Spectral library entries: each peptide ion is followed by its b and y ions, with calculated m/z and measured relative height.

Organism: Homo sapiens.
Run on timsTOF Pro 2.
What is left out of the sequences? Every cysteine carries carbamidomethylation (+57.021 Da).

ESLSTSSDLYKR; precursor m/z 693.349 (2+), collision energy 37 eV
466.277 : 365 <y3>, 579.361 : 190 <y4>, 694.388 : 999 <y5>, 781.420 : 270 <y6>, 868.452 : 619 <y7>, 969.500 : 317 <y8>,
1056.532 : 365 <y9>, 1169.616 : 666 <y10>

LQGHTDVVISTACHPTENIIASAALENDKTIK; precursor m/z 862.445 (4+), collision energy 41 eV
361.245 : 158 <y3>, 436.230 : 76 <b4>, 489.340 : 297 <y4>, 516.290 : 259 <y9^2>, 551.809 : 133 <y10^2>, 576.306 : 196 <b11^2>,
604.366 : 291 <y5>, 630.843 : 196 <y12^2>, 718.409 : 303 <y6>, 847.452 : 247 <y7>, 850.442 : 196 <b8>, 865.470 : 999 <y16^2>,
960.536 : 297 <y8>, 964.520 : 133 <y18^2>, 980.963 : 266 <b18^2>, 1031.573 : 145 <y9>, 1037.505 : 145 <b19^2>, 1102.610 : 70 <y10>,
1129.565 : 145 <b21^2>, 1189.642 : 278 <y11>, 1242.624 : 145 <y23^2>, 1260.679 : 196 <y12>, 1300.661 : 82 <b25^2>, 1382.673 : 285 <b13>,
1519.732 : 70 <b14>

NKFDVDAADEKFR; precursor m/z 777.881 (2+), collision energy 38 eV
243.145 : 500 <b2>, 322.187 : 657 <y2>, 390.214 : 565 <b3>, 450.282 : 999 <y3>, 505.241 : 131 <b4>, 579.325 : 500 <y4>,
604.309 : 749 <b5>, 694.352 : 762 <y5>, 719.336 : 605 <b6>, 765.389 : 579 <y6>, 790.373 : 605 <b7>, 836.426 : 789 <y7>,
951.453 : 355 <y8>, 976.437 : 131 <b9>, 1050.521 : 276 <y9>, 1165.548 : 434 <y10>, 1312.617 : 868 <y11>

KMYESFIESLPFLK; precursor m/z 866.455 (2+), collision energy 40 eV
260.143 : 359 <b2>, 260.197 : 445 <y2>, 407.265 : 289 <y3>, 423.206 : 242 <b3>, 504.318 : 999 <y4>, 552.249 : 312 <b4>,
617.402 : 429 <y5>, 639.281 : 250 <b5>, 704.434 : 656 <y6>, 786.349 : 180 <b6>, 833.477 : 156 <y7>, 899.433 : 195 <b7>,
946.561 : 219 <y8>, 1028.476 : 382 <b8>, 1115.508 : 390 <b9>, 1180.661 : 460 <y10>, 1228.592 : 367 <b10>, 1309.704 : 195 <y11>,
1472.713 : 351 <b12>, 1472.767 : 180 <y12>, 1603.808 : 343 <y13>

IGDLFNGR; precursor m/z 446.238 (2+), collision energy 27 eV
286.140 : 999 <b3>, 346.183 : 228 <y3>, 493.252 : 594 <y4>, 606.336 : 544 <y5>, 721.363 : 257 <y6>, 778.384 : 554 <y7>

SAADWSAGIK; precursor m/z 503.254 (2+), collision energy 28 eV
317.218 : 418 <y3>, 345.140 : 313 <b4>, 388.255 : 656 <y4>, 475.287 : 999 <y5>, 661.367 : 373 <y6>, 776.394 : 358 <y7>,
847.431 : 597 <y8>

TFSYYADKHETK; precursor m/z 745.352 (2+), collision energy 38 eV
249.123 : 999 <b2>, 336.155 : 695 <b3>, 642.357 : 159 <y5>, 757.384 : 319 <y6>, 828.421 : 188 <y7>, 991.484 : 550 <y8>,
1154.548 : 159 <y9>, 1242.543 : 579 <b10>

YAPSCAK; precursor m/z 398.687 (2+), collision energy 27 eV
218.150 : 506 <y2>, 378.181 : 616 <y3>, 465.213 : 315 <y4>, 562.265 : 999 <y5>, 633.302 : 315 <y6>

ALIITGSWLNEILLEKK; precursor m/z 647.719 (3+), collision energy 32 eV
298.213 : 105 <b3>, 411.297 : 368 <b4>, 517.334 : 307 <y4>, 630.419 : 105 <y5>, 643.379 : 386 <y10^2>, 686.895 : 631 <y11^2>,
743.503 : 639 <y6>, 765.930 : 999 <y13^2>, 822.472 : 587 <y14^2>, 879.014 : 219 <y15^2>, 986.588 : 386 <y8>, 1099.672 : 403 <y9>

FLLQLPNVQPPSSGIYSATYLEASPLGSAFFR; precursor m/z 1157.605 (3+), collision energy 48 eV
374.244 : 139 <b3>, 502.302 : 333 <b4>, 540.293 : 597 <y4>, 615.386 : 166 <b5>, 627.325 : 416 <y5>, 684.346 : 999 <y6>,
712.439 : 139 <b6>, 894.483 : 319 <y8>, 925.551 : 527 <b8>, 981.515 : 291 <y9>, 1052.552 : 597 <y10>, 1053.609 : 222 <b9>,
1181.595 : 305 <y11>, 1209.602 : 347 <y23^2>, 1457.742 : 513 <y13>, 1478.800 : 291 <b14>

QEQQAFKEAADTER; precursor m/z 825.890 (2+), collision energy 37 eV
405.209 : 150 <y3>, 514.226 : 999 <b4>, 520.236 : 397 <y4>, 591.273 : 862 <y5>, 662.310 : 137 <y6>, 732.331 : 356 <b6>,
791.353 : 534 <y7>, 1066.516 : 150 <y9>, 1137.553 : 575 <y10>, 1246.570 : 178 <b11>, 1265.612 : 150 <y11>

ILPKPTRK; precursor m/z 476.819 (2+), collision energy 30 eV
303.214 : 21 <y2>, 404.262 : 117 <y3>, 501.314 : 999 <y4>, 549.376 : 36 <b5>, 629.409 : 87 <y5>, 726.462 : 330 <y6>,
839.546 : 9 <y7>

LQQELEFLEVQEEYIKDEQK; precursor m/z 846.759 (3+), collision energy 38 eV
242.150 : 720 <b2>, 370.208 : 999 <b3>, 404.214 : 319 <y3>, 499.251 : 254 <b4>, 519.241 : 941 <y4>, 526.767 : 459 <y8^2>,
591.288 : 491 <y9^2>, 612.335 : 172 <b5>, 647.336 : 500 <y5>, 655.317 : 663 <y10^2>, 704.851 : 459 <y11^2>, 741.378 : 90 <b6>,
760.420 : 344 <y6>, 769.373 : 319 <y12^2>, 825.915 : 385 <y13^2>, 899.449 : 557 <y14^2>, 923.483 : 246 <y7>, 963.970 : 221 <y15^2>,
1001.530 : 459 <b8>, 1020.512 : 590 <y16^2>, 1052.526 : 516 <y8>, 1085.034 : 720 <y17^2>, 1132.552 : 98 <b18^2>, 1149.063 : 786 <y18^2>,
1181.568 : 221 <y9>, 1213.092 : 98 <y19^2>, 1309.627 : 172 <y10>, 1408.695 : 393 <y11>, 1537.738 : 197 <y12>